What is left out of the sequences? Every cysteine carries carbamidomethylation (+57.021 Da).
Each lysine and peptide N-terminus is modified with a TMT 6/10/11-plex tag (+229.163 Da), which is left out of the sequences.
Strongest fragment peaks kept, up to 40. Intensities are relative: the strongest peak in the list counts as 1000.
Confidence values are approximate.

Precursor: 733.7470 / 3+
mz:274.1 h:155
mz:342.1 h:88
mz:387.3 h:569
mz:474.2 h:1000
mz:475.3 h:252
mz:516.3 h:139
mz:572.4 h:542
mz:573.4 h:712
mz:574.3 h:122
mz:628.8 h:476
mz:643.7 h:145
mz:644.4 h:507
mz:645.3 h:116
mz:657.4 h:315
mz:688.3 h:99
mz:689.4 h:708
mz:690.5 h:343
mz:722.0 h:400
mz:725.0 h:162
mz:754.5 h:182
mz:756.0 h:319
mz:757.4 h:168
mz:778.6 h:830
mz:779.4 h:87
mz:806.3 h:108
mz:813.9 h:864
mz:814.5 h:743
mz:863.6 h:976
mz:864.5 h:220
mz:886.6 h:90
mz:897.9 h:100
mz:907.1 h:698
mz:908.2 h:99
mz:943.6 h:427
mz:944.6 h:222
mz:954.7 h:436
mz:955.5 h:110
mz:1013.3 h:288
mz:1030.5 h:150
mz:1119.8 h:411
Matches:
1. NMTIPEDILGEIAVSIVR (confident, 99%)
PTMs: only the fixed ones
Mass error: +0.4 ppm
Intensity explained: 70%
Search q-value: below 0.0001
From protein: Dual specificity mitogen-activated protein kinase kinase 3 (MAP2K3, P46734)
Species: Homo sapiens
Precursor neutral mass: 2198.219 Da
Annotated peaks: 274.1 [y2], 387.3 [y3], 474.2 [y4], 573.4 [y5], 644.4 [y6], 757.4 [y7], 886.6 [y8], 943.6 [y9], 756.0 [y14 2+], 689.4 [b4], 1030.5 [b7], 628.8 [b9 2+], 657.4 [b10 2+], 722.0 [b11 2+], 778.6 [b12 2+], 813.9 [b13 2+], 907.1 [b15 2+], 1013.3 [b17 2+], 897.9 [b15-H2O 2+], 954.7 [b16-H2O 2+], 574.3 [y5 M+1], 645.3 [y6 M+1], 690.5 [b4 M+1], 944.6 [y9 M+1]

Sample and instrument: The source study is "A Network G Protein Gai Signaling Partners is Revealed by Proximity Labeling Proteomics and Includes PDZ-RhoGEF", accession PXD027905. The sample under study is from Homo sapiens. Protease used: trypsin. Mass spectrometer Orbitrap Fusion, fragmentation CID. MS2 resolution: low (0.5 m/z tolerance).